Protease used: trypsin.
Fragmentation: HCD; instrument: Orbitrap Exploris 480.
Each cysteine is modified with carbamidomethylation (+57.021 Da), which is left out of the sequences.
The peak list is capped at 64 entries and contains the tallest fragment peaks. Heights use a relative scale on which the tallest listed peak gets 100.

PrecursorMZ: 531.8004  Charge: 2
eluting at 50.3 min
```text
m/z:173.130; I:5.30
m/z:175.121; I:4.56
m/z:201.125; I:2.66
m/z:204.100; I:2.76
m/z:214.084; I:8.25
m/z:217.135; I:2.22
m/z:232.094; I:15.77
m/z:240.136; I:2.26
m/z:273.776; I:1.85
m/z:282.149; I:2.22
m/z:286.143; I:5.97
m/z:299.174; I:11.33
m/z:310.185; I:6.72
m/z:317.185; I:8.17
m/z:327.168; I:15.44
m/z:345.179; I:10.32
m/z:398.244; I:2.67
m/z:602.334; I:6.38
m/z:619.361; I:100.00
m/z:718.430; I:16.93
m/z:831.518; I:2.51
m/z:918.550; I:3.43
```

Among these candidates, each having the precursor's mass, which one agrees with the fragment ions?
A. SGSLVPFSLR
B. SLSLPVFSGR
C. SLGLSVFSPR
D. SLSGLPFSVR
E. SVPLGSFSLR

Select A (SGSLVPFSLR).

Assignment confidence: 0.99
Assignments:
173.130  int SL-CO
175.121  y1
201.125  int SL
204.100  a3
214.084  b3-H2O
232.094  b3
310.185  y5^2
317.185  a4
327.168  b4-H2O
345.179  b4
602.334  y5-NH3
619.361  y5
718.430  y6
831.518  y7
918.550  y8